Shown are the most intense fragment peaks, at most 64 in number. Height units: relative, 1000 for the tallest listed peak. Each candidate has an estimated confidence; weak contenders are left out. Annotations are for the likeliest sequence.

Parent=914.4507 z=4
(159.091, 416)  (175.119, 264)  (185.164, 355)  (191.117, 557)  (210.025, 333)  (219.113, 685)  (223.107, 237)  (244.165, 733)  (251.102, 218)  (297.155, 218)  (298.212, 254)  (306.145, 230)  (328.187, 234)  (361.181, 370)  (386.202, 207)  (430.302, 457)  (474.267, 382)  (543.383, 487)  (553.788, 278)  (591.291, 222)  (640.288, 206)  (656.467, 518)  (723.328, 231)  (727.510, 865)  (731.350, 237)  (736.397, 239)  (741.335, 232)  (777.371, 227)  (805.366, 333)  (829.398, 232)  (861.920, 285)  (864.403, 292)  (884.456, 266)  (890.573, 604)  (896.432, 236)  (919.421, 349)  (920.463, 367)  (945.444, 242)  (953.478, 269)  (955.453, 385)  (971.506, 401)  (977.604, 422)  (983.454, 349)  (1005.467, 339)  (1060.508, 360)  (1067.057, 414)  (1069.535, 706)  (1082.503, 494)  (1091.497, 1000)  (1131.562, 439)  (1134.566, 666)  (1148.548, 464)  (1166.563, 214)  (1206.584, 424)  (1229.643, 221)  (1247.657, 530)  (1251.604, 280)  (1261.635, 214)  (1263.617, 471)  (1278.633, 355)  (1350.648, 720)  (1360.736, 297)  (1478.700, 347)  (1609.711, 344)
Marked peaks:
ion	m/z
y1	175.119
y3	361.181
y4	474.267
y6	736.397
y9	1069.535
y10	1206.584
y11	1263.617
y12	1350.648
y13	1478.700
y14	1609.711
y14^2+	805.366
y15^2+	861.920
y16^2+	919.421
y18^2+	1005.467
y20^2+	1091.497
b3	328.187
b8	884.456
b9	971.506
b10	1134.566
b11	1247.657
b12	1360.736
y13-NH3^2+	731.350
y20-H2O^2+	1082.503
b9-H2O	953.478
b11-H2O	1229.643
a2	185.164
int(SY-CO)	223.107
int(SY)	251.102
Peptide call: VLDLKEGESYLLIGDTADLMQSGHGFEYVLGER (90%)
Modifications: none | Error: -5.1 ppm | Matched intensity: 45% | Bond coverage: 20 of 32 | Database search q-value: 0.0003 | Observed mass: 3653.774 Da

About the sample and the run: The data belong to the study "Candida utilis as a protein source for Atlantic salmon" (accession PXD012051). The biological material was derived from Salmo salar. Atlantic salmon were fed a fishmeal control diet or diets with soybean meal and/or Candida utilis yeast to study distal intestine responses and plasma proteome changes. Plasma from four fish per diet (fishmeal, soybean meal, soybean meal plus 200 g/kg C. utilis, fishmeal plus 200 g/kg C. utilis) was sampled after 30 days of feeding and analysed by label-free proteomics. The sample: material: blood plasma. Enzyme: trypsin. The instrument used was Q Exactive.